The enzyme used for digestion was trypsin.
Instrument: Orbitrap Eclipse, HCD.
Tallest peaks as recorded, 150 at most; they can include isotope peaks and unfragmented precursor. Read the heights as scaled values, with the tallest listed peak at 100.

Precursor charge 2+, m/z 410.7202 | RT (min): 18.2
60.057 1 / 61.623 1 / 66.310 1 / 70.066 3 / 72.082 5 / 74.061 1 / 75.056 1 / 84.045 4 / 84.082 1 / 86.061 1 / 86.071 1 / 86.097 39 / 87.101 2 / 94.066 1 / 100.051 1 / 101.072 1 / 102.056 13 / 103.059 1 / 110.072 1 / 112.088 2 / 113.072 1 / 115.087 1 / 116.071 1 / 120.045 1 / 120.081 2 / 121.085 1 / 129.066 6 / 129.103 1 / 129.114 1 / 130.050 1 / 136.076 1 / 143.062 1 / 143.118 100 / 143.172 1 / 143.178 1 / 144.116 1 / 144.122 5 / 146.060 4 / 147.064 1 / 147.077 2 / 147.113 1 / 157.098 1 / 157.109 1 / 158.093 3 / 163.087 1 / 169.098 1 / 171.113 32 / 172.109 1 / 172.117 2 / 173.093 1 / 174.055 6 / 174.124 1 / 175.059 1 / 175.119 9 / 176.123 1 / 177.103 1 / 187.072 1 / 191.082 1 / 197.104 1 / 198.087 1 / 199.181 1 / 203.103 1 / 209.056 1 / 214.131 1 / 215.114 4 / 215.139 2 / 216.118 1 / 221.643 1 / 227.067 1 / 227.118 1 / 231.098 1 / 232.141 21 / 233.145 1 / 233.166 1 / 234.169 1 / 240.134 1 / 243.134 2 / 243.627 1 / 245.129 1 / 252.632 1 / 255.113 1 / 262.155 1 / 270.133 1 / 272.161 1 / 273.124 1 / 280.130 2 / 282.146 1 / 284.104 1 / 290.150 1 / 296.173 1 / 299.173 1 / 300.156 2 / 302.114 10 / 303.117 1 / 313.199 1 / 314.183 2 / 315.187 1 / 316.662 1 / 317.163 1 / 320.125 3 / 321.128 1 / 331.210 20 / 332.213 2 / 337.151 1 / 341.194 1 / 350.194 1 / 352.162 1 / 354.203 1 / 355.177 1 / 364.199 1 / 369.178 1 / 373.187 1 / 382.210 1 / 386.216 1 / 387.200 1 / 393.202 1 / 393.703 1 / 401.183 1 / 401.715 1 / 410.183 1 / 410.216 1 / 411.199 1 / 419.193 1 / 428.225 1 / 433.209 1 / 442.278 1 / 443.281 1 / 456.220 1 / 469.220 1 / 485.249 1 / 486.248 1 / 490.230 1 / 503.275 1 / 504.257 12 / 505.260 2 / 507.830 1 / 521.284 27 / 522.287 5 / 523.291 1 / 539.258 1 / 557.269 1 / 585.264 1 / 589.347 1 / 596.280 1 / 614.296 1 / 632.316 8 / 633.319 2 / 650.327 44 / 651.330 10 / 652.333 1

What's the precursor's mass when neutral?
In daltons, 819.426, from (m/z − 1.00728) × 2.

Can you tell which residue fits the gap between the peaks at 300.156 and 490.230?
Observed 190.074, residue mass 190.074, matched to tryptophan (W) with oxidation to kynurenine.

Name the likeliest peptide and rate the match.
#1 GLEW[+3.9949]VGR (0.90)

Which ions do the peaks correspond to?
72.082	imm(V)
84.045	imm(E-H2O)
86.097	imm(L/I)
87.101	imm(L/I) 13C
102.056	imm(E)
103.059	imm(E) 13C
112.088	imm(R-NH3)
129.103	int VG-CO
129.114	imm(R)
143.118	a2
157.098	int VG
157.109	y1-H2O
158.093	y1-NH3
171.113	b2
172.117	b2 13C
175.119	y1
176.123	y1 13C
214.131	y2-H2O
215.114	y2-NH3
215.139	int LE-CO
216.118	y2-NH3 13C
232.141	y2
233.145	y2 13C
243.134	int LE
252.632	y4-NH3(2+)
262.155	int W[+3.9949]V-CO
272.161	a3
282.146	b3-H2O
290.150	int W[+3.9949]V
300.156	b3
302.114	int EW[+3.9949]-H2O
303.117	int EW[+3.9949]-H2O 13C
313.199	y3-H2O
314.183	y3-NH3
315.187	y3-NH3 13C
316.662	y5-H2O(2+)
317.163	y5-H2O(2+) 13C
320.125	int EW[+3.9949]
321.128	int EW[+3.9949] 13C
331.210	y3
332.213	y3 13C
382.210	y6(2+)
401.183	int EW[+3.9949]V-H2O
401.715	p-H2O(2+)
419.193	int EW[+3.9949]V
433.209	int LEW[+3.9949]
490.230	b4
503.275	y4-H2O
504.257	y4-NH3
505.260	y4-NH3 13C
521.284	y4
522.287	y4 13C
523.291	y4 13C2
632.316	y5-H2O
633.319	y5-H2O 13C
650.327	y5
651.330	y5 13C
652.333	y5 13C2

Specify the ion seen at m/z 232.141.
The ion y2 accounts for m/z 232.141: the last 2 residues (GR), charge 1+.

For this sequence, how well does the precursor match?
Error +2.4 ppm vs. calculated m/z 410.7192.